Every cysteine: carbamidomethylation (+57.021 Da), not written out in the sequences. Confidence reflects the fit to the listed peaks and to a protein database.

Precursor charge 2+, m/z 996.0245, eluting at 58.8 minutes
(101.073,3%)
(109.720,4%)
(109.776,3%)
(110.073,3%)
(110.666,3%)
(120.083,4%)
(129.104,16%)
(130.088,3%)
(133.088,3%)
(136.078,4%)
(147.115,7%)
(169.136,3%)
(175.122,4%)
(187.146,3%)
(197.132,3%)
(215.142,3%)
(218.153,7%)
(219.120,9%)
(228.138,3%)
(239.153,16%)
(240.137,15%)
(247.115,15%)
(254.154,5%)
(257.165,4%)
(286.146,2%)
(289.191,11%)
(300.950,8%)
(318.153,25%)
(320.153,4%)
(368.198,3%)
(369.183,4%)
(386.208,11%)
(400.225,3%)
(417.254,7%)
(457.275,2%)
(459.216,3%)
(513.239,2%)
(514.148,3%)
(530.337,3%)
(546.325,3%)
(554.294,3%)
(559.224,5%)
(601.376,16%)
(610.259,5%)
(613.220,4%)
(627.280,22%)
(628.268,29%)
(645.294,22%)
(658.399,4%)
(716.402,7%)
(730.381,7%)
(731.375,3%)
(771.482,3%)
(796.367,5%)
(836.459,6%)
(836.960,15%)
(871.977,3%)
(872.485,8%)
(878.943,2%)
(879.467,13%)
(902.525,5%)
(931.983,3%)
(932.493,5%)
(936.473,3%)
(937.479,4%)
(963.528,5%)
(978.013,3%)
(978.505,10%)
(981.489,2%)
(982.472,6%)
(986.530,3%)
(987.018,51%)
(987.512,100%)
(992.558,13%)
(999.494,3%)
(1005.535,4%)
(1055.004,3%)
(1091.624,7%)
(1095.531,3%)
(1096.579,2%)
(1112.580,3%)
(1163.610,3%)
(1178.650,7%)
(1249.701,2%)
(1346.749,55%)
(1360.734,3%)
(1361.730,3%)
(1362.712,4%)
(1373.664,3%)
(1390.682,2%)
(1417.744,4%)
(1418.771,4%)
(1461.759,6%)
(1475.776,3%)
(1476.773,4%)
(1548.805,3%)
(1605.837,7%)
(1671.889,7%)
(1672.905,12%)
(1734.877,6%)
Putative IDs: {"QKEGSDPASVIYDALQAAK": "almost certain"}
Elemental formula: C86H139N23O31
Theoretical neutral mass: 1990.0007 Da
Bond coverage: 18 of 18
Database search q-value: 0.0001
From protein: Signal recognition particle receptor FtsY (ftsY, A0A1D2KXM9)
Protein positions: 181-199
Organism: Brochothrix thermosphacta
Annotated peaks: 987.512 (p-NH3++); 1346.749 (y13+); 987.018 (p-H2O++); 628.268 (b6-NH3+); 627.280 (b6-H2O+); 645.294 (b6+); 601.376 (y6+); 239.153 (b2-H2O+); 129.104 (y1-H2O+); 240.137 (b2-NH3+); 992.558 (y9+); 879.467 (y8+); 386.208 (b3+); 289.191 (y3+); 147.115 (y1+); 417.254 (y4+); 218.153 (y2+); 1178.650 (y11+); 1605.837 (y16+); 1091.624 (y10+); 716.402 (y7+); 1461.759 (y14+); 1734.877 (y17+); 982.472 (b10-NH3+); 796.367 (b8-NH3+); 932.493 (y18++ M+1); 257.165 (b2+); 136.078 (imm(Y)); 369.183 (b3-NH3+); 546.325 (y10++); 999.494 (b10+); 1112.580 (b11+); 368.198 (b3-H2O+); 130.088 (y1-NH3+); 530.337 (y5+); 400.225 (y4-NH3+); 101.073 (a1+); 931.983 (y18++); 1548.805 (y15+); 1095.531 (b11-NH3+); 878.943 (b17-NH3++); 1249.701 (y12+); 513.239 (b5-NH3+); 1390.682 (b13+); 981.489 (b10-H2O+)

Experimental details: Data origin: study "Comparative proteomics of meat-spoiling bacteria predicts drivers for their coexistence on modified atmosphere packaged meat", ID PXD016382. Conditions of this sample: material: bacterial cells; medium: meat simulation medium; time: exponential growth phase. Digestion: trypsin. Fragmentation: HCD; instrument: Q Exactive HF-X.